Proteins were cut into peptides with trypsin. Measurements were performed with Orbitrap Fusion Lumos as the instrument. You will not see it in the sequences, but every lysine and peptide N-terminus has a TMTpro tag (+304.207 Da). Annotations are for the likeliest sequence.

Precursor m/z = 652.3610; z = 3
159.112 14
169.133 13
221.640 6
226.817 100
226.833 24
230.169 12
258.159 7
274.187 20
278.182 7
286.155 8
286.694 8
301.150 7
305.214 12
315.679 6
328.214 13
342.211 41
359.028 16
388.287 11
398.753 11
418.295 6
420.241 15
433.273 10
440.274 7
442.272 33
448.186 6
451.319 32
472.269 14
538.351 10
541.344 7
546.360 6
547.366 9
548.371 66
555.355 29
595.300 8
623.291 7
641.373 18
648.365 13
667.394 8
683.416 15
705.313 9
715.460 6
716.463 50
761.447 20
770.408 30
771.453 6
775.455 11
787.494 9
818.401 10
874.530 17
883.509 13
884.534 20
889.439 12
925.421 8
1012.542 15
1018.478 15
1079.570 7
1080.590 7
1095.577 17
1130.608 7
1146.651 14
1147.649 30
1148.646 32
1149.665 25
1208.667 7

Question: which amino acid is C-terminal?
Arginine, symbol R.

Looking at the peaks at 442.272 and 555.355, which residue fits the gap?
With a residue mass of 113.084, leucine or isoleucine (L/I) matches the gap of 113.083.

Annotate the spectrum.
y6	641.373
y7	770.408
y9	1012.542
b1	442.272
b1++	221.640
b2	555.355
b2++	278.182
b3	683.416
b3++	342.211
b4++	398.753
b5++	472.269
y10-CH4SO	1095.577
y11-CH4SO	1208.667
intact tag	305.214

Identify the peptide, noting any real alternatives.
HLQIM[+15.9949]ELEGAQLPR
P(correct): 99%
Likely interfering peptide: QNTLLPVTDESK, 3+, precursor 651.71. Ions: y1 451.319, y2 538.351, b3 648.365, y3 667.394, b4 761.447, b5 874.530